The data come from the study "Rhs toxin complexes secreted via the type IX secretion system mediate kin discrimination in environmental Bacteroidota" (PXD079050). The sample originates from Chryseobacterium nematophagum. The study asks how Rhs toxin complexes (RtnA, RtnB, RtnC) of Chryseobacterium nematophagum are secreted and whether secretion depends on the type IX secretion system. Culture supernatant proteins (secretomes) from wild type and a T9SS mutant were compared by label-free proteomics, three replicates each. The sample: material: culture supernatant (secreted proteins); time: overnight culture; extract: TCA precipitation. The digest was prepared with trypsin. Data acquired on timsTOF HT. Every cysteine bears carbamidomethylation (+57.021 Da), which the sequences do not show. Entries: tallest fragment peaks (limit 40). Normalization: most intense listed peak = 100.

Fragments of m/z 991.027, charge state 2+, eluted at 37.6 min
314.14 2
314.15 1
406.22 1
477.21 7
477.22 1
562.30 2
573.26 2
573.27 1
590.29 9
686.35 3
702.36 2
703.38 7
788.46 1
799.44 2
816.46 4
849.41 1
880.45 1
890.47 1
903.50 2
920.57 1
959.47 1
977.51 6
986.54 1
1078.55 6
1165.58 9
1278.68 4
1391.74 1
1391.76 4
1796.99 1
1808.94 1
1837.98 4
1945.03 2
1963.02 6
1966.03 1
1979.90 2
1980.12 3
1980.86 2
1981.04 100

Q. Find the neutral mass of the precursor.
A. Applying (m/z − 1.00728) × 2 yields 1980.039 Da.

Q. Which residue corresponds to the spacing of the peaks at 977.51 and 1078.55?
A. The gap is 101.04, which matches threonine (T), residue mass 101.05.

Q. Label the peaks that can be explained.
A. 314.14 is b3, 477.21 is b4, 562.30 is a5, 573.26 is b5-NH3, 590.29 is b5, 686.35 is b6-NH3, 703.38 is b6, 788.46 is a7, 799.44 is b7-NH3, 816.46 is b7, 880.45 is y7, 903.50 is b8, 977.51 is y8, 986.54 is b9-H2O, 1078.55 is y9, 1165.58 is y10, 1278.68 is y11, 1391.76 is y12, 1981.04 is prec

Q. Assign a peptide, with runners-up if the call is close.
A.
  NAQYILLSTPNTNKEFK: secure, 99%

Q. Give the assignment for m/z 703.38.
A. Peak at m/z 703.38, assigned b6: the first 6 residues (NAQYIL), charge 1+.

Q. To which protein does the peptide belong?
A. Uncharacterized protein (D1632_03785, A0A3M7LG64), residues 155 to 171 (not unique: other genes encoding it, 1).